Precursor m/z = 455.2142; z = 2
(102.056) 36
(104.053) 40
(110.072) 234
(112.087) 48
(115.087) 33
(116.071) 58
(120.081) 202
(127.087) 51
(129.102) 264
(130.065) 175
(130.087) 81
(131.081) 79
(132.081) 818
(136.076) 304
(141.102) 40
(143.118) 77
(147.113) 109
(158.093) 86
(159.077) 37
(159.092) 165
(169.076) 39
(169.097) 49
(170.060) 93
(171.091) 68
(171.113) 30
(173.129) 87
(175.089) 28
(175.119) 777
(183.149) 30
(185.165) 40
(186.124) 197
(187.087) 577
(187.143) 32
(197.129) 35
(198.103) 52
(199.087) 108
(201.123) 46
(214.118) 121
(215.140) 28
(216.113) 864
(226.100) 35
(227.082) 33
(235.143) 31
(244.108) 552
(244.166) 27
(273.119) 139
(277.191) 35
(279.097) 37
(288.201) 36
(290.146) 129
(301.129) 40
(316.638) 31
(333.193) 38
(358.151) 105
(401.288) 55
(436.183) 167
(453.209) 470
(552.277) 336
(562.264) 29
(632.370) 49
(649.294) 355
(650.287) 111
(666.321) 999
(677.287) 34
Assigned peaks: {"666.321": "y(5)+", "216.113": "a(2)+", "175.119": "y(1)+", "244.108": "b(2)+", "453.209": "y(3)+", "649.294": "y(5)-NH3+", "552.277": "y(4)+", "136.076": "imm. Y", "186.124": "int(NV-CO)", "436.183": "y(3)-NH3+", "159.092": "imm. W", "273.119": "y(2)-NH3+", "290.146": "y(2)+", "214.118": "int(NV)", "358.151": "b(3)+", "158.093": "y(1)-NH3+", "112.087": "imm. R-NH3", "301.129": "int(WN)", "279.097": "int(YD)", "226.100": "b(2)-H2O+"}
Peptide: GWNVYDR
Reliability: confident, 99%
Not ruled out: n/a
Mods: none | Elemental formula: C41H56N12O12 | Share of listed intensity explained: 59% | Cleavages seen: 5 of 6 | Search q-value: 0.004 | From protein: Seipin (Seipin, Q9V3X4) | Residues: 30-36 | Protein's organism: Drosophila melanogaster | Specificity: one end was not made by the enzyme | Stretches of unproven order: G1-W2

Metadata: The sample material stems from Drosophila melanogaster. Ovaries from about 100 w1118 flies lysed in RIPA buffer, Nxf3 immunoprecipitated with an antibody on protein A/G magnetic beads, trypsin-digested on beads, analysed on a Q Exactive HF and searched with SequestHT in Proteome Discoverer 2.2. Recorded for this sample: strain: w1118; material: ovary; genotype: wild type (control); time: 3-5 days old; treatment: Nxf3 immunoprecipitation; extract: anti-Nxf3 immunoprecipitate, on-bead trypsin digest. Digest: trypsin. Note that the data were acquired on Q Exactive HF with HCD fragmentation.